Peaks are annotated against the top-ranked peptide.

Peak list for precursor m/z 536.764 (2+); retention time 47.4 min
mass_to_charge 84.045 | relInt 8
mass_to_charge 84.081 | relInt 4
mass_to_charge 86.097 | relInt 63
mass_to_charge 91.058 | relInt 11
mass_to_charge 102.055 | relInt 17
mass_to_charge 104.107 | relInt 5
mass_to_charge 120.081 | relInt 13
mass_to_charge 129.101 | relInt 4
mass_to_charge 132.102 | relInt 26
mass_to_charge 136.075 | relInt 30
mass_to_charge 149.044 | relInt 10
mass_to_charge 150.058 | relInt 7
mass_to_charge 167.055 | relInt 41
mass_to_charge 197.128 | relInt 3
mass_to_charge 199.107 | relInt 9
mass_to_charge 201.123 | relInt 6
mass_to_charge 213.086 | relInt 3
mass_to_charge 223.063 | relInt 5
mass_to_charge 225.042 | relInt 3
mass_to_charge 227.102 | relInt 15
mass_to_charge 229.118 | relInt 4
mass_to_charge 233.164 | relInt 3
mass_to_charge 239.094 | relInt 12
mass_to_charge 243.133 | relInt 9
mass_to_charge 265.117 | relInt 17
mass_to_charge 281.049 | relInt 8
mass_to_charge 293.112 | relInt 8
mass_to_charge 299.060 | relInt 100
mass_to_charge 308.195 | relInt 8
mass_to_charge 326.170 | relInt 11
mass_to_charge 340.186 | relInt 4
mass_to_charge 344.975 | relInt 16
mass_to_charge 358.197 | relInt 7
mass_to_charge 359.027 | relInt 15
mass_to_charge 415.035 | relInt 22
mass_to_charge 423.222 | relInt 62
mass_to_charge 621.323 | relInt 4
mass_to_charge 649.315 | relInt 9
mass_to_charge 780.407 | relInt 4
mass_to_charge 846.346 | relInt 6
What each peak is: 132.102 [y1 +L]; 358.197 [y3 +PE]; 780.407 [y7]; 293.112 [b2 +YE]; 243.133 [y2-18]; 340.186 [y3-18]; 265.117 [a2]; 308.195 [int(PPL)]; 326.170 [int(PLD)]; 423.222 [int(PPLD)]; 649.315 [int(PPLDPE)]; 84.045 [Imm-E-18]; 86.097 [Imm-L/I]; 102.055 [Imm-E]; 136.075 [Imm-Y]
What it could be:
* YEPPLDPEL | 0.90
Mods: none
Explained intensity: 46%
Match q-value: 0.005
Organism: Homo sapiens
Residues the ladder does not order: Y1-E2, P3-D6, P7-E8

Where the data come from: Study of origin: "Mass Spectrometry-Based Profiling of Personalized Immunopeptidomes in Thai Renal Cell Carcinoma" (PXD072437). Species of origin: Homo sapiens. Sample conditions: material: kidney tumour tissue; clinical group: renal cell carcinoma; extract: HLA class I immunopeptides (W6/32 immunoprecipitation); fraction: 4. No enzymatic digestion preceded the measurement of these peptides. Spectra from Q Exactive HF.